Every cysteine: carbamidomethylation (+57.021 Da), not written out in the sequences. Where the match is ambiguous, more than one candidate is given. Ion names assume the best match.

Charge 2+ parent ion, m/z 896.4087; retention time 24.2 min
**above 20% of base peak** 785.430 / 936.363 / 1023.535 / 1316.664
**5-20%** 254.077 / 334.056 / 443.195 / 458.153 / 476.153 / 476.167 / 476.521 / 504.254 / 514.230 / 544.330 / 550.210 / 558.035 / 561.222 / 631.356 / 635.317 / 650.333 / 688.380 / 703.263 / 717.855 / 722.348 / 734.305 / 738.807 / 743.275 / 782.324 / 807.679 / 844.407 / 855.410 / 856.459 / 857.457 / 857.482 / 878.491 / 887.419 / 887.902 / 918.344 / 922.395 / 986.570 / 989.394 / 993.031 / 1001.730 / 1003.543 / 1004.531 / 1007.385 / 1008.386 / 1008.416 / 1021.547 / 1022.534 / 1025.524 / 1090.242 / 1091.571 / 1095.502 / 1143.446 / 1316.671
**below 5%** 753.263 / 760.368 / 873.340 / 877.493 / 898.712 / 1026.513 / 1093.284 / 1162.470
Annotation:
y6: 544.330
y7: 631.356
y8: 688.380
y9: 785.430
y10: 856.459
y11: 1003.543
y14: 1316.664
b5: 476.167
b9: 936.363
b10: 1007.385
y14-NH3++: 650.333
b5-H2O: 458.153
b9-H2O: 918.344
b10-H2O: 989.394
b12-H2O: 1143.446
precursor-H2O++: 887.419
precursor-NH3++: 887.902
Possible sequences:
* ASDSDPESFAPGSAAVGAR (90%)
Modified residues: none
Matched intensity: 46%
Protein match: Large ribosomal subunit protein bL9c (CHLRE_06g307950v5, A0A2K3DRF9)
Protein positions: 191-209
Taxon: Chlamydomonas reinhardtii
Measured neutral mass: 1790.803 Da

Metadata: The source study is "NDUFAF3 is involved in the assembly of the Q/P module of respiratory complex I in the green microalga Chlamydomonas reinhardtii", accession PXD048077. Sampled organism(s): Chlamydomonas reinhardtii. Sample details: material: purified mitochondria; extract: immunoprecipitation eluate. The proteins were cleaved with trypsin. The peptides were measured on Q Exactive.